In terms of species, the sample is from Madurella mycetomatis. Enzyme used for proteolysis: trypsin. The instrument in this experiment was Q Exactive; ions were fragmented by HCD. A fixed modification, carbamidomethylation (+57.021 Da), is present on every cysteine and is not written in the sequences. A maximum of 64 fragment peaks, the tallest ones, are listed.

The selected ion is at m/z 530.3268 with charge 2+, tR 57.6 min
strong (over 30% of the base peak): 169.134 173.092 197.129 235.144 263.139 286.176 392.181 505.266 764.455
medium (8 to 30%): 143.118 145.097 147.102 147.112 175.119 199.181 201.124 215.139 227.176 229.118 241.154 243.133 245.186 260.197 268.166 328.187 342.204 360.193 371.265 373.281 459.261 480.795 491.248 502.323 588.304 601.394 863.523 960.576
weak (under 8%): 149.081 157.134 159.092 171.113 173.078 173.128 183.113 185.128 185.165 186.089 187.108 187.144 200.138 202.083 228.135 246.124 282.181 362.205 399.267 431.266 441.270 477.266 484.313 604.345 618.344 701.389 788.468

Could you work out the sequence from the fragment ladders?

Neutral mass 1058.639 Da (precursor m/z 530.3268, 2+).

The y ions, taken from the C-terminus, build up from water plus a proton (19.018):
y1 147.112: +128.094 = K
y2 260.197: +113.085 = L/I
y3 373.281: +113.084 = L/I
y4 502.323: +129.042 = E
y5 601.394: +99.071 = V
y6 764.455: +163.061 = Y
y7 863.523: +99.068 = V
y8 960.576: +97.053 = P
MH+ - last y ion: 99.07 = V

From a start of one proton (1.007), the b ions read from the N-terminal end:
b2 197.129: +196.122 = a gap consistent with P + V
b4 459.261: +262.132 = a gap consistent with V + Y

The match is the peptide VPVYVELLK. Its calculated mass is 1058.638 Da. Caveat: nothing in these steps tells L from I.

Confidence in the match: 99%
Identified fragments:
  147.112 y1
  169.134 a2
  197.129 b2
  260.197 y2
  342.204 VEL internal
  360.193 PVY internal
  362.205 VYV internal
  373.281 y3
  392.181 YVE internal
  431.266 a4
  459.261 b4
  480.795 y8^2
  484.313 y4-H2O
  491.248 VYVE internal
  502.323 y4
  505.266 YVEL internal
  588.304 PVYVE internal
  601.394 y5
  701.389 PVYVEL internal
  764.455 y6
  863.523 y7
  960.576 y8